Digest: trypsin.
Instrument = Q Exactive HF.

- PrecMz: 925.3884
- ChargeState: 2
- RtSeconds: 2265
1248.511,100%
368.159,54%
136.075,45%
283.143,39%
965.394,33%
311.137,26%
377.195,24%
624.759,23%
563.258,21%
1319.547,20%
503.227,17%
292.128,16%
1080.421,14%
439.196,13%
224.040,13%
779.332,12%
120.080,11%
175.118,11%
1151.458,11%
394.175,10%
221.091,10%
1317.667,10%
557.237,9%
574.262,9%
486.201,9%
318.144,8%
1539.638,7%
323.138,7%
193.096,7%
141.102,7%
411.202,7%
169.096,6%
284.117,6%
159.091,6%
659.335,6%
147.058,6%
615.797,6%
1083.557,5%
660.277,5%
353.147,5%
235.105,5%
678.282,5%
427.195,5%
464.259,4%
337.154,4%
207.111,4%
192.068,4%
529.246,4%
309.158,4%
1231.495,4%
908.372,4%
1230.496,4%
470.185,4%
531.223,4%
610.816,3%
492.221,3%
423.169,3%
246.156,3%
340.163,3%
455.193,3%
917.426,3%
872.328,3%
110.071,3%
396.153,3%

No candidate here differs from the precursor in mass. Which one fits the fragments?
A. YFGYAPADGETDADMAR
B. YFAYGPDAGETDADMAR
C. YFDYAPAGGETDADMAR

It's A: YFGYAPADGETDADMAR.

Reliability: very high
Peaks accounted for:
| m/z | ion |
|---|---|
| 120.080 | Imm-F |
| 136.075 | Imm-Y |
| 141.102 | int(AP-CO) |
| 169.096 | int(AP) |
| 175.118 | y1 |
| 193.096 | int(GY-CO) |
| 207.111 | int(YA-CO) |
| 221.091 | int(GY) |
| 235.105 | int(YA) |
| 246.156 | y2 |
| 283.143 | a2 |
| 292.128 | int(GYA) |
| 311.137 | b2 |
| 340.163 | a3 |
| 368.159 | b3 |
| 377.195 | y3 |
| 439.196 | int(FGYA) |
| 470.185 | int(PADGE) |
| 492.221 | y4 |
| 503.227 | a4 |
| 531.223 | b4 |
| 563.258 | y5 |
| 624.759 | y12++ |
| 660.277 | y13++ |
| 678.282 | y6 |
| 779.332 | y7 |
| 908.372 | y8 |
| 965.394 | y9 |
| 1080.421 | y10 |
| 1151.458 | y11 |
| 1230.496 | y12-H2O |
| 1231.495 | y12-NH3 |
| 1248.511 | y12 |
| 1319.547 | y13 |
| 1539.638 | y15 |